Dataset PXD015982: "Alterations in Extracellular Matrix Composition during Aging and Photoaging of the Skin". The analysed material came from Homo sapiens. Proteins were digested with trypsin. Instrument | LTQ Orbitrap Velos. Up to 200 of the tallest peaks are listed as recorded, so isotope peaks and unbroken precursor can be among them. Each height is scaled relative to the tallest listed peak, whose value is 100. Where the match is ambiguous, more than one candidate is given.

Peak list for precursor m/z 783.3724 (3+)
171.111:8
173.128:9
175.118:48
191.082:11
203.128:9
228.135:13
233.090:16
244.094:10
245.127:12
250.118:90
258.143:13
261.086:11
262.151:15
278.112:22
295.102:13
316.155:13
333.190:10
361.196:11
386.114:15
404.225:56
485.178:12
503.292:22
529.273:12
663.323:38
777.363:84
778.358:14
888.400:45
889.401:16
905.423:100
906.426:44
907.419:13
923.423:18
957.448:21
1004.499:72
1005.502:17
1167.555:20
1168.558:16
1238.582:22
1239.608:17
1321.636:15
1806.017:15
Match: NYSGLIDSLM[+15.9949]AYVQNC[+57.0215]VAASR
Estimated probability: 99%
Mods: oxidation on M10 and carbamidomethylation on C16
Molecular formula: C99H158N28O34S2
Monoisotopic mass: 2347.0937 Da
Mass error: +0.7 ppm
Share of listed intensity explained: 78%
Backbone bonds with an ion: 12 of 20
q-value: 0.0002
From protein: Plakophilin-1 (PKP1, Q13835)
Residues: 446-466
Taxon: Homo sapiens
Neutral mass: 2347.095 Da
Order taken from the database: N1-Y2, S3-M10
Peak assignments:
- 175.118: y1+
- 262.151: y2+
- 333.190: y3+
- 404.225: y4+
- 503.292: y5+
- 663.323: y6+
- 777.363: y7+
- 905.423: y8+
- 1004.499: y9+
- 1167.555: y10+
- 1238.582: y11+
- 278.112: b2+
- 245.127: y2-NH3+
- 888.400: y8-NH3+
- 1321.636: y12-CH4SO+
- 261.086: b2-NH3+
- 250.118: a2+
- 171.111: GL internal
- 228.135: VQ internal
- 258.143: SGL internal
- 889.401: y8-NH3+ M+1
- 906.426: y8+ M+1
- 1005.502: y9+ M+1
- 1168.558: y10+ M+1